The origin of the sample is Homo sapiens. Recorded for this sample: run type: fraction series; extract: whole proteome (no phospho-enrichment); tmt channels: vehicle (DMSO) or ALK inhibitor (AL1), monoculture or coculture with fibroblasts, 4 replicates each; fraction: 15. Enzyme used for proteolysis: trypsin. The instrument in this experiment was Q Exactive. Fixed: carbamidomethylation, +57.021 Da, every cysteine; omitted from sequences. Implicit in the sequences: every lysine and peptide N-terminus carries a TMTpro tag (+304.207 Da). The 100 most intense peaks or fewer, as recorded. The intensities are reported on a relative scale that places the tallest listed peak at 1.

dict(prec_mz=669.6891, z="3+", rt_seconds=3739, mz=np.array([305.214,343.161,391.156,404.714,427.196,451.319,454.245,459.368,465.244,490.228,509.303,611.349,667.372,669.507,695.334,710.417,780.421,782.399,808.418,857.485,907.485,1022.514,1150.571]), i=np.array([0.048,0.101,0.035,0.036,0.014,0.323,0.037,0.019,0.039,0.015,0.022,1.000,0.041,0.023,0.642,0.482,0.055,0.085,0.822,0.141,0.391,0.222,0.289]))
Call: CTEIVDQFVCK (0.99)
PTMs: only the fixed ones | Molecular formula: C75[13C]14H145N17[15N]4O26S2 | Calculated mass: 2006.0462 Da | Share of listed intensity explained: 94% | Cleavages seen: 9 of 10 | Measured neutral mass: 2006.045 Da | Order taken from the database: T2-E3
Peak annotations: intact tag = 305.214; int(VDQ) = 343.161; y1 = 451.319; b1 = 465.244; int(VDQF) = 490.228; y2 = 611.349; b3 = 695.334; y3 = 710.417; a4 = 780.421; b4 = 808.418; y4 = 857.485; b5 = 907.485; b6 = 1022.514; b7 = 1150.571